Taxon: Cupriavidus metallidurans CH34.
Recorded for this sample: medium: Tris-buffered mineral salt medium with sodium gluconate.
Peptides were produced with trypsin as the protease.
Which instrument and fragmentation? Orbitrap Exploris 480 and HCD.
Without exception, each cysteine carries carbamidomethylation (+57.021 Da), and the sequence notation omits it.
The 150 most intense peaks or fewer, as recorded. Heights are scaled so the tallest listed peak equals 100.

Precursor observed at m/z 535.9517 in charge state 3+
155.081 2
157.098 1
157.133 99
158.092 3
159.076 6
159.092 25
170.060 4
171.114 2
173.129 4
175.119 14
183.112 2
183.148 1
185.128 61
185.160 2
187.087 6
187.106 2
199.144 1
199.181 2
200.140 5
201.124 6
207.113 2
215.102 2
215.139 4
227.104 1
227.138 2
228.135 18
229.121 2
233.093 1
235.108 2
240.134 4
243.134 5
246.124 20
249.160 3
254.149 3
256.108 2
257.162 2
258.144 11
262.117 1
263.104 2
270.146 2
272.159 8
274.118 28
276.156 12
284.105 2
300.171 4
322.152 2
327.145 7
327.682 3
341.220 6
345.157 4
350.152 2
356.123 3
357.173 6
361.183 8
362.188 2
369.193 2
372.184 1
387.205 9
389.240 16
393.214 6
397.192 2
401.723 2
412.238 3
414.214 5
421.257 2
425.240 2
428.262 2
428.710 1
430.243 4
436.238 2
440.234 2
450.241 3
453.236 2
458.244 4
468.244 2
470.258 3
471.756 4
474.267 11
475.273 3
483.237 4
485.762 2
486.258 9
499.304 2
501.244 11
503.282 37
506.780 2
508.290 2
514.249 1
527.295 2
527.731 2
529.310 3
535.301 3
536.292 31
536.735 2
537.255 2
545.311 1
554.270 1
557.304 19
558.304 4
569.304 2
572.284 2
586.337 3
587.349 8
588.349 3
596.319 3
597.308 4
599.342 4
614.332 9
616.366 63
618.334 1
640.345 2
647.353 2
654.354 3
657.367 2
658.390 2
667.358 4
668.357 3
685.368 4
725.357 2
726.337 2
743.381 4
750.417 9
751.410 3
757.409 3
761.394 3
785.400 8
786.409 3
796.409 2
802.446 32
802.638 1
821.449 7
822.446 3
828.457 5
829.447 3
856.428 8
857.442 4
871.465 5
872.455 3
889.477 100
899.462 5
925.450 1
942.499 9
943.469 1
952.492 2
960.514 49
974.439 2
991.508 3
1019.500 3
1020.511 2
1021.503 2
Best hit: RLTGEPMAYLIGER, probability 90%
PTMs: none; Molecular formula: C70H116N20O21S; Calculated mass: 1604.8345 Da; Explained intensity: 14%; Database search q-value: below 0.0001; Order not fixed by the main ion series: R1-G4, G12-E13
Assigned peaks: [(158.092, "y1-NH3"), (175.119, "y1"), (229.121, "y4-NH3²⁺"), (327.682, "b6²⁺"), (361.183, "y3"), (362.188, "y3 isotope"), (428.262, "b4"), (474.267, "y4"), (475.273, "y4 isotope"), (501.244, "b9-H2O²⁺"), (529.310, "a5"), (557.304, "b5"), (558.304, "b5 isotope"), (587.349, "y5"), (588.349, "y5 isotope"), (614.332, "b11-H2O²⁺"), (654.354, "b6"), (750.417, "y6"), (785.400, "b7"), (786.409, "b7 isotope"), (821.449, "y7"), (822.446, "y7 isotope"), (856.428, "b8"), (952.492, "y8"), (991.508, "a9"), (1019.500, "b9"), (1020.511, "b9 isotope")]